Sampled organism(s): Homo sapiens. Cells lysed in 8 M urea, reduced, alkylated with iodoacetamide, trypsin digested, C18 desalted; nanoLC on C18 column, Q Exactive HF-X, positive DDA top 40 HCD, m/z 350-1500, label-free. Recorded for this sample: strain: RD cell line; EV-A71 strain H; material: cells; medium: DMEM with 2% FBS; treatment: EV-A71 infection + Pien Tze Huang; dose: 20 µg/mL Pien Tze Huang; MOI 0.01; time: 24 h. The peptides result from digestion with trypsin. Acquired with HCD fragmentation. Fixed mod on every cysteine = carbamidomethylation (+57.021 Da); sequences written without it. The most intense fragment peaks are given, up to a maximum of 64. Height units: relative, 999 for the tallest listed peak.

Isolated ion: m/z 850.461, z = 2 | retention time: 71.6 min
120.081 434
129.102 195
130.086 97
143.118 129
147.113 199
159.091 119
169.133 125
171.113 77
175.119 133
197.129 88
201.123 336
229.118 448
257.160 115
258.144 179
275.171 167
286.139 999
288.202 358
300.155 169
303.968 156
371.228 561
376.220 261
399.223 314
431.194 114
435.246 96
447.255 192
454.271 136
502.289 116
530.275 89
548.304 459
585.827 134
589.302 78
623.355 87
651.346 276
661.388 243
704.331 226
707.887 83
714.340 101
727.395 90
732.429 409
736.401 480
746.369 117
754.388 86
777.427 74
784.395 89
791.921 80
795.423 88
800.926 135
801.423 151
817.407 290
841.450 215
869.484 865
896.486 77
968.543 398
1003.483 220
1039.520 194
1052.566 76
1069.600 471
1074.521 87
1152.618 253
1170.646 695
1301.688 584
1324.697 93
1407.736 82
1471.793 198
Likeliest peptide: VEGLMTTVHAITATQK
Certainty: firm, 99%
Close rivals: n/a
Modifications: none | Explained intensity: 77% | Cleavages seen: 15 of 15 | Protein match: Glyceraldehyde-3-phosphate dehydrogenase (GAPDH, P04406) | Protein positions: 171-186 | Taxon: Homo sapiens | Observed mass: 1698.907 Da | Cleavage: one end was not made by the enzyme | Residues whose order the peaks leave open: none
Peak annotations: 147.113 is y1 | 275.171 is y2 | 376.220 is y3 | 447.255 is y4 | 548.304 is y5 | 661.388 is y6 | 732.429 is y7 | 869.484 is y8 | 435.246 is y8 2+ | 968.543 is y9 | 1069.600 is y10 | 1170.646 is y11 | 585.827 is y11 2+ | 1301.688 is y12 | 651.346 is y12 2+ | 707.887 is y13 2+ | 1471.793 is y14 | 736.401 is y14 2+ | 800.926 is y15 2+ | 229.118 is b2 | 286.139 is b3 | 399.223 is b4 | 1039.520 is b10 | 1152.618 is b11 | 1324.697 is b13 | 129.102 is y1-H2O | 130.086 is y1-NH3 | 257.160 is y2-H2O | 1052.566 is y10-NH3 | 727.395 is y14-H2O 2+ | 791.921 is y15-H2O 2+ | 1407.736 is b14-H2O | 201.123 is a2 | 258.144 is a3 | 371.228 is a4 | 841.450 is prec-H2O 2+ | 143.118 is internal-GL-CO | 171.113 is internal-GL | 300.155 is internal-EGL | 431.194 is internal-EGLM | 801.423 is y15 2+ M+1